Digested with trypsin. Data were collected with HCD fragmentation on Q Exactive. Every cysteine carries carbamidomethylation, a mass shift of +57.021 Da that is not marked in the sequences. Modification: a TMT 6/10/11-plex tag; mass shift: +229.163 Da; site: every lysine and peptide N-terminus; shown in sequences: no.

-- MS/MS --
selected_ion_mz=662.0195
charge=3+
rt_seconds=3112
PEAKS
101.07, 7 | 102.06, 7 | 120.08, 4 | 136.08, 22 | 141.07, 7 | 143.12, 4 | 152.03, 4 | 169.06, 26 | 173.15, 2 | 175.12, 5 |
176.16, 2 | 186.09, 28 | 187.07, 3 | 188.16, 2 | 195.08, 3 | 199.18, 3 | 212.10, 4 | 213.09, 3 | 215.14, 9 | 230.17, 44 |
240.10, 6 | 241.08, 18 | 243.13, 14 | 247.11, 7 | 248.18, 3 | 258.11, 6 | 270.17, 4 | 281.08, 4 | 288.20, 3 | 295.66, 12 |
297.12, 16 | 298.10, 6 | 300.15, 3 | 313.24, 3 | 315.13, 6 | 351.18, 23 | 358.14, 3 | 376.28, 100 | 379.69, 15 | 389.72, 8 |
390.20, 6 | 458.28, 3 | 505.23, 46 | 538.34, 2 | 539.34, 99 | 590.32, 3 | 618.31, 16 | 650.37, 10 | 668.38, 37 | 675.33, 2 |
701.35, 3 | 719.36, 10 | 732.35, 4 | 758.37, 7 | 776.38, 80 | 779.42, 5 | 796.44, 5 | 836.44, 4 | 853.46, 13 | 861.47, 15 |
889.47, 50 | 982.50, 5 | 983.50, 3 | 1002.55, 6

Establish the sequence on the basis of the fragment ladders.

The precursor ion (m/z 662.0195, charge 3+) has a neutral mass of 1983.037 Da.

With water plus a proton (19.018) as the starting point, the y ladder from the C-terminus reads:
y1 376.28: +357.26 = K(+229.16)
y2 539.34: +163.06 = Y
y3 668.38: +129.04 = E
y4 796.44: +128.06 = Q
y5 853.46: +57.02 = G
y6 982.50: +129.04 = E
From the last y ion to the whole peptide (MH+): 1001.54 = a gap, not read here

Reading from the N-terminal end, the b series starts at a proton (1.007):
b1 390.20: +389.19 = C(+57.02) with the terminal +229.16
b2 505.23: +115.03 = D
b3 618.31: +113.08 = L/I
b4 719.36: +101.05 = T
b5 776.38: +57.02 = G
b6 889.47: +113.09 = L/I
b7 1002.55: +113.08 = L/I

Peptide: CDITGLIEGQEYK | calculated mass: 1983.039 Da. The ladders do not distinguish L from I.

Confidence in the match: 99%
Assigned peaks:
imm. Q	101.07
imm. E	102.06
imm. Y	136.08
internal EG-H2O	169.06
internal GQ	186.09
internal EG	187.07
internal IT	215.14
whole tag	230.17
internal QE-H2O	240.10
internal IE	243.13
internal QE	258.11
y2++	270.17
internal EGQ-H2O	297.12
internal IEG	300.15
internal EGQ	315.13
y1	376.28
y4-H2O++	389.72
b1	390.20
b2	505.23
y2	539.34
a3	590.32
b3	618.31
y3-H2O	650.37
y3	668.38
b4-H2O	701.35
b4	719.36
b5-H2O	758.37
b5	776.38
y4-NH3	779.42
y4	796.44
y5-NH3	836.44
y5	853.46
a6	861.47
b6	889.47
y6	982.50
b7	1002.55